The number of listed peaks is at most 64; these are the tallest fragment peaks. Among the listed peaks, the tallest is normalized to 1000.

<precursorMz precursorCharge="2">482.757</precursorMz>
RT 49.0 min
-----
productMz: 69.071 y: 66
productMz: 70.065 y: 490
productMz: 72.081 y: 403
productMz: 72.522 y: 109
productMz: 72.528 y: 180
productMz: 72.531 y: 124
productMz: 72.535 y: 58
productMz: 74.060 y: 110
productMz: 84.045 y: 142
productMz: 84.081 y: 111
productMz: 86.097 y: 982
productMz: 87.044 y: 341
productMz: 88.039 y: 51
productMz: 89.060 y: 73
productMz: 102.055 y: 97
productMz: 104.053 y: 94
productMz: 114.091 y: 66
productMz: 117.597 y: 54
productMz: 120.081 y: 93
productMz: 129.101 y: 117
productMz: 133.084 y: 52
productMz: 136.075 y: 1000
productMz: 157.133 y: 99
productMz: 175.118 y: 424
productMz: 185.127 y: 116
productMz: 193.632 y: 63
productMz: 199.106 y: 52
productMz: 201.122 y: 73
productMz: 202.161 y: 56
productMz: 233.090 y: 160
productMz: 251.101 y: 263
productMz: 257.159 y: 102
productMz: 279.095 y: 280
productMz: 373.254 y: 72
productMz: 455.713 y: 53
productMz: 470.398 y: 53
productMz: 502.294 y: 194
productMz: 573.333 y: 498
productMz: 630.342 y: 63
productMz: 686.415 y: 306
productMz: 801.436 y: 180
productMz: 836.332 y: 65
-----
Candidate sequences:
  YDIAEVVR | 99%
Modifications: none
Share of listed intensity explained: 65%
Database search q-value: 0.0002
From protein: Deoxyribose-phosphate aldolase (deoC, A0A0K2GE71)
Location: 110-117
Protein's organism: Nitrospira moscoviensis
Measured neutral mass: 963.499 Da
Residues the ladder does not order: none
Fragment matches: 175.118 y1 +R, 373.254 y3 +VV, 502.294 y4 +E, 573.333 y5 +A, 686.415 y6 +I, 801.436 y7 +D, 279.095 b2 +YD, 257.159 y2-NH3, 251.101 a2, 157.133 int. IA-CO, 185.127 int. IA, 72.081 imm(V), 84.045 imm(E-H2O), 86.097 imm(L/I), 88.039 imm(D), 102.055 imm(E), 136.075 imm(Y)

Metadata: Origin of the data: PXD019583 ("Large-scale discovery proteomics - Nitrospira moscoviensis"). Derived from Nitrospira moscoviensis. Sample details: run type: fraction series; strain: M-1; genome: NZ_CP011801.1; material: cells; medium: NOB mineral salts medium with nitrite; setting: membrane bioreactor, steady state; extract: soluble protein fraction, high pH reversed-phase fractionated; fraction: high pH fraction 2. The protease used was trypsin. Acquisition instrument: Q Exactive.